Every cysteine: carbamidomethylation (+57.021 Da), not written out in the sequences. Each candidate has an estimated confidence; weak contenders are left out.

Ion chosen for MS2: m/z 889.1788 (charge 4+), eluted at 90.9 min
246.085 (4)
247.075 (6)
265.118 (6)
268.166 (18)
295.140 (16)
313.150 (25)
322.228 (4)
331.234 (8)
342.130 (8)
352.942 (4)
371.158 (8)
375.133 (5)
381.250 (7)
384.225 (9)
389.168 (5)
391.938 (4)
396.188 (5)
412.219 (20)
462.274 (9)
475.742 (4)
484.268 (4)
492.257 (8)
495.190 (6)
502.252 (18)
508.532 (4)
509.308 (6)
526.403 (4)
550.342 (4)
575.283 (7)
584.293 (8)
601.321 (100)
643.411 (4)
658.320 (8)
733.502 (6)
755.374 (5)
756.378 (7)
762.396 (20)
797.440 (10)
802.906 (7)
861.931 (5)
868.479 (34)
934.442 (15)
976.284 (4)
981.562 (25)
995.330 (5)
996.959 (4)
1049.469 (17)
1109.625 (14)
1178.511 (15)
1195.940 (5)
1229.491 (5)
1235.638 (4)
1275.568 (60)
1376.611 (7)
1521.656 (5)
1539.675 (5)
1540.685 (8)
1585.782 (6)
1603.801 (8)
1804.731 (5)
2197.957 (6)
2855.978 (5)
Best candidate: HNHLVPLAIQMDFTPGSAVYSPEDGDNWMLAK
Confidence in the match: 0.90
Lower-ranked matches: nothing close
Chemical formula: C159H237N41O48S2
Error: +1.5 ppm
Intensity explained: 54%
Labelled peaks: 331.234: y3, 462.274: y4, 762.396: y6, 934.442: y8, 1049.469: y9, 1178.511: y10, 1275.568: y11, 389.168: b3, 502.252: b4, 601.321: b5, 371.158: b3-H2O, 584.293: b5-NH3, 247.075: int. MD, 313.150: int. PGSA, 342.130: int. PED, 375.133: int. QMD, 381.250: int. VPLA, 412.219: int. PGSAV, 495.190: int. MDFT, 575.283: int. PGSAVY

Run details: Protease: trypsin. MS/MS acquired on Q Exactive.